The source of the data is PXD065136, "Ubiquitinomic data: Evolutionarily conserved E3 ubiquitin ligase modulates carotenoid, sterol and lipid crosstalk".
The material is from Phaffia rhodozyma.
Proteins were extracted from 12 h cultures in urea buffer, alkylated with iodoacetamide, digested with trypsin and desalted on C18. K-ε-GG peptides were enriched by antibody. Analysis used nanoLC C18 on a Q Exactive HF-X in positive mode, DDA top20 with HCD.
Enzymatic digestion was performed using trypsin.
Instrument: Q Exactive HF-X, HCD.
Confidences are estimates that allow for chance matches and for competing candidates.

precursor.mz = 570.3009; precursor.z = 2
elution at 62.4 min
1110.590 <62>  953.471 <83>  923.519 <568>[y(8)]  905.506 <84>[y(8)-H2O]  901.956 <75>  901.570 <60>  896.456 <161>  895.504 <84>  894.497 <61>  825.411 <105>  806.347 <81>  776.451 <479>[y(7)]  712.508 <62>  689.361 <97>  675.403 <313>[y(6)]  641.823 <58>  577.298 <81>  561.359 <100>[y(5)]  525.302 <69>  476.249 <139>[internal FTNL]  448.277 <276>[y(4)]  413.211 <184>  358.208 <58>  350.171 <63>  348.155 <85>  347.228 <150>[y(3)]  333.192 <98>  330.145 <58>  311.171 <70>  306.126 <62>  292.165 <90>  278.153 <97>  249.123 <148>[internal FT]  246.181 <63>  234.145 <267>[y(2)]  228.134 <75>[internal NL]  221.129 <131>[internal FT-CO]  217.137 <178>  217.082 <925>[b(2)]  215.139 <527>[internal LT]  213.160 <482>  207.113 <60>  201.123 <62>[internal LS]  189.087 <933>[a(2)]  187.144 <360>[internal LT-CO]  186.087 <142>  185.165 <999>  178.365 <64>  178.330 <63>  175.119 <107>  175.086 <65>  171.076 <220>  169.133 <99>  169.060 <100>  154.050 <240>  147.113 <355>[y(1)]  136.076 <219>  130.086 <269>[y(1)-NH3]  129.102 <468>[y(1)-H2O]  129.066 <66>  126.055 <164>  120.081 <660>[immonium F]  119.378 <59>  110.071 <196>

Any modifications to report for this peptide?
Nope.

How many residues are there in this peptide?
It has 10 residues.

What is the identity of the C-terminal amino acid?
K, lysine.

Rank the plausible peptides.
SEFTNLTLSK, 99%

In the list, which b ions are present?
b2.

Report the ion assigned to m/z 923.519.
What appears at m/z 923.519 is y(8), namely the last 8 residues (FTNLTLSK), charge 1+.